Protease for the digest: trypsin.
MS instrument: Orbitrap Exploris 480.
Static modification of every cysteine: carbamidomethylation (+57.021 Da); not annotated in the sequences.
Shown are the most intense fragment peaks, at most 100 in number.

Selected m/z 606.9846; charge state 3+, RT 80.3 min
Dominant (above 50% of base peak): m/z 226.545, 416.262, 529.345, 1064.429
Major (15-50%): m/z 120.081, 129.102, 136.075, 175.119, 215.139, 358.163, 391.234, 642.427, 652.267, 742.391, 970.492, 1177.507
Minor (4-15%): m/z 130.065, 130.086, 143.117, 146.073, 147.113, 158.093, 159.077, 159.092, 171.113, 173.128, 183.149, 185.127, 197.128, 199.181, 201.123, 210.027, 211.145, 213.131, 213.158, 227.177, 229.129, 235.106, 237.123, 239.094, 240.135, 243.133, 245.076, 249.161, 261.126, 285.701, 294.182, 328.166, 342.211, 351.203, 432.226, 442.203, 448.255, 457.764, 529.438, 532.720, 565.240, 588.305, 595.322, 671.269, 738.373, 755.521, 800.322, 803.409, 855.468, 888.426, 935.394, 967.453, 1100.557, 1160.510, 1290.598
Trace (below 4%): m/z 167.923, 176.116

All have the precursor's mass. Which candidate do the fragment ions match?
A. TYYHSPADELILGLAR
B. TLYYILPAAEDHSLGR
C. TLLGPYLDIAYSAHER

A, i.e. TYYHSPADELILGLAR. The b and y ions that match come to 12 for A, 2 for B and 2 for C.

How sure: 99%
Peak identities:
| m/z | ion |
|---|---|
| 136.075 | imm. Y |
| 143.117 | int. LG-28 |
| 158.093 | y1-17 |
| 171.113 | int. LG |
| 175.119 | y1 |
| 185.127 | int. LA |
| 199.181 | int. LI-28 |
| 227.177 | int. LI |
| 229.129 | y2-17 |
| 237.123 | a2 |
| 245.076 | int. DE |
| 342.211 | y3-17 |
| 416.262 | y4 |
| 529.345 | y5 |
| 532.720 | b9^2+ |
| 565.240 | b4 |
| 642.427 | y6 |
| 652.267 | b5 |
| 755.521 | y7 |
| 935.394 | b8 |
| 1064.429 | b9 |
| 1177.507 | b10 |
| 1290.598 | b11 |
Probable co-eluting peptide: IEDIFATTFR (2+, m/z 606.82): b2 243.133, b3 358.163, y5 595.322, y6 742.391, y7 855.468, y8 970.492